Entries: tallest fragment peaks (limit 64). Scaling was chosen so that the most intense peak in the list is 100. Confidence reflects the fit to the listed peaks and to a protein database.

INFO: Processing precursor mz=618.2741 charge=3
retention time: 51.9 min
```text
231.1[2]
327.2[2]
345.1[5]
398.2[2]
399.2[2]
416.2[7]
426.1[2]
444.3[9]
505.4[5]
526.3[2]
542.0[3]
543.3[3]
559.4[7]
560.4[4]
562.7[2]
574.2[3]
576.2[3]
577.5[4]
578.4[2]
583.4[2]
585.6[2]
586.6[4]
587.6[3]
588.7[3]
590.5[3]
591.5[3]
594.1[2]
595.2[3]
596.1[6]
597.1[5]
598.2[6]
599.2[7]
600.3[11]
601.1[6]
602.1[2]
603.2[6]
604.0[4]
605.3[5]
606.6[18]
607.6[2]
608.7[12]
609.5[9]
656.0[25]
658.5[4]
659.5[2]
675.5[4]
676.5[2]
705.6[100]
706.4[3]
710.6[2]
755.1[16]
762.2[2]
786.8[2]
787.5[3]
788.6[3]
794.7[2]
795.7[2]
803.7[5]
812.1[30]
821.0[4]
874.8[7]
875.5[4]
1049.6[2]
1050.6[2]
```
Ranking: {"DDNVVDADFKEVDEDK": "99%"}
Chemical formula: C77H117N19O34
Calculated mass: 1851.8010 Da
Error: -0.3 ppm
Matched intensity: 49%
Cleavages seen: 7 of 15
Protein match: Chaperone protein DnaK (dnaK, Q182E8)
Organism: Clostridioides difficile
Observed mass: 1851.800 Da
Residues the ladder does not order: A7-D8, F9-E11, V12-K16
Assignments: b2 231.1; b3 345.1; b4 444.3; y8^2 505.4; b5 543.3; y5 605.3; y11^2 656.0; b6 658.5; b6+i 659.5; y12^2 705.6; y13^2 755.1; y14^2 812.1

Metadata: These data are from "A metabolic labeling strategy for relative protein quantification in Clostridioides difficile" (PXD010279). The biological source of the sample is Clostridioides difficile 630. For digestion, trypsin was used. Fragment spectra were generated by CID and measured on LTQ Orbitrap Velos. Expect fragment mass errors of up to 0.5 m/z.